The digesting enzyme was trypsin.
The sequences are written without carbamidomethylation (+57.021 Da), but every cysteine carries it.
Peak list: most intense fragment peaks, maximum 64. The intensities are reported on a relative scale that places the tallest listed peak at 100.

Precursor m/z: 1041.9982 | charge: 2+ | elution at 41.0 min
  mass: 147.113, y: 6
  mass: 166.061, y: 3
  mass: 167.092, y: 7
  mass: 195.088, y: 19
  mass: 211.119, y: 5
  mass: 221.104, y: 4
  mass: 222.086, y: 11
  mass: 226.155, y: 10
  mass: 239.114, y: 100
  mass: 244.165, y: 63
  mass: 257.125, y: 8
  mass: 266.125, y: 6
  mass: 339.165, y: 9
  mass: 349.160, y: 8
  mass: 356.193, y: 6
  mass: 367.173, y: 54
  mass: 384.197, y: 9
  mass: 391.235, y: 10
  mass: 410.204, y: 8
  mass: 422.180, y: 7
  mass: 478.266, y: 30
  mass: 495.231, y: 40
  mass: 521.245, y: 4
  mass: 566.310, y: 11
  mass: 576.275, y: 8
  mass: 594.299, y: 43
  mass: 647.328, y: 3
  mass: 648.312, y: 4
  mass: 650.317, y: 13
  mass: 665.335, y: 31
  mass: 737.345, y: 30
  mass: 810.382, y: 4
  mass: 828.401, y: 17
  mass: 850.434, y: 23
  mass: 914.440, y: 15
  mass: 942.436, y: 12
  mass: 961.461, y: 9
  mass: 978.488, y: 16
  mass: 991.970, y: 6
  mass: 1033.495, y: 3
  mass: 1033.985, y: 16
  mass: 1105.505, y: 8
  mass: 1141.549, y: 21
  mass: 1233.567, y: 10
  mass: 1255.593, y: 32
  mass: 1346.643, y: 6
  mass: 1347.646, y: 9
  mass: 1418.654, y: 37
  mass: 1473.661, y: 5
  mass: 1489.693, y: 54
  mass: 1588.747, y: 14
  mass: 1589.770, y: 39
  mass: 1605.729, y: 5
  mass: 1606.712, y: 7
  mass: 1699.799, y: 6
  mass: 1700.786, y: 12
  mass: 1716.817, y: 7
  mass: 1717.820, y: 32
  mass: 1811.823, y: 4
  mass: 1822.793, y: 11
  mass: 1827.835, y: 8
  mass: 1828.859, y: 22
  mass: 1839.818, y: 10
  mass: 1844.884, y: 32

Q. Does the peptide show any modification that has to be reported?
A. No modifications to list.

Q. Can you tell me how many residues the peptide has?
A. Its length is 18 residues.

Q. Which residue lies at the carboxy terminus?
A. Lysine [K].

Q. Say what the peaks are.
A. y1 (147.113), y2 (244.165), y3 (391.235), y4 (478.266), y6 (650.317), y7 (737.345), y8 (850.434), y9 (978.488), y10 (1141.549), y11 (1255.593), y12 (1418.654), y13 (1489.693), y15 (1716.817), y16 (1844.884), b2 (239.114), b3 (367.173), b4 (495.231), b5 (594.299), b6 (665.335), b7 (828.401), b8 (942.436), b9 (1105.505), b10 (1233.567), b11 (1346.643), b14 (1605.729), b16 (1839.818), y2-H2O (226.155), y9-NH3 (961.461), y15-NH3 (1699.799), b2-H2O (221.104), b3-H2O (349.160), b6-H2O (647.328), b6-NH3 (648.312), b7-H2O (810.382), b16-NH3 (1822.793), a2 (211.119), a16 (1811.823), int(QQ) (257.125), int(HQ) (266.125), int(QQV) (356.193), b11 13C (1347.646)

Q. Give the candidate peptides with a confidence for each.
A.
1) THQQVAYNYQLSGDSFPK: secure, 99%

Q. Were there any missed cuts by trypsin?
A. None were missed.

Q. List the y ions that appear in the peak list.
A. y1, y2, y3, y4, y6, y7, y8, y9, y10, y11, y12, y13, y15 and y16.